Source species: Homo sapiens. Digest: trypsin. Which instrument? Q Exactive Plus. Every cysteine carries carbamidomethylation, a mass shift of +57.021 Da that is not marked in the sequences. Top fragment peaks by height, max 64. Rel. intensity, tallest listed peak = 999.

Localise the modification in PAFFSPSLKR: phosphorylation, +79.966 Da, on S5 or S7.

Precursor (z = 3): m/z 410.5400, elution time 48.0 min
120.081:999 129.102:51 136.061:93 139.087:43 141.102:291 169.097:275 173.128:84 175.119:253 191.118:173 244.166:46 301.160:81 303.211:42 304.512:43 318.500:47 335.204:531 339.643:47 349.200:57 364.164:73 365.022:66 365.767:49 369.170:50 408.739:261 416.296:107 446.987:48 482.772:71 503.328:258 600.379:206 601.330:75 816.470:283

Looking at y4+ at 503.328 and y5+ at 600.379, the match is with S5, not with S7. The modification is assigned to S5: PAFFS(ph)PSLKR.

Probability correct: 99%
Fragment ions: [(175.119, "y1+"), (303.211, "y2+"), (416.296, "y3+"), (503.328, "y4+"), (600.379, "y5+"), (169.097, "b2+"), (335.204, "y6-H3PO4++"), (816.470, "y7-H3PO4+"), (408.739, "y7-H3PO4++"), (141.102, "a2+"), (120.081, "imm. F")]